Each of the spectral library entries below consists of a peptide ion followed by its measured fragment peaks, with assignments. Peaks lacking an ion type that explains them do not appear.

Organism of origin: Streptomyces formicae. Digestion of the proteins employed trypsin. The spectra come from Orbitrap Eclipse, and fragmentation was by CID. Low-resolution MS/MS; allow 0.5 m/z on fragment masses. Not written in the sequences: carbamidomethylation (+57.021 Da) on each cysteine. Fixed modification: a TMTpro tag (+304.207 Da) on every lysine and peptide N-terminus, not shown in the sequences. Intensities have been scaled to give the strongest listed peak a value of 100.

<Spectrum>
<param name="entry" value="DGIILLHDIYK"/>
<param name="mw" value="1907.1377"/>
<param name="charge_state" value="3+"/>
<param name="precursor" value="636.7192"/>
<mz_array>451.34 452.21 490.27 533.83 591.37 596.37 614.37 727.48 745.05 816.55 842.50 929.54</mz_array>
<intensity_array>54 22 33 31 100 18 62 29 15 18 29 34</intensity_array>
<label>"y1" "y1 isotope" "y5 2+" "b7 2+" "b8 2+" "y2-H2O" "y2" "y3" "y10 2+" "b5" "y4" "b6"</label>
</Spectrum>
How sure: secure, 99%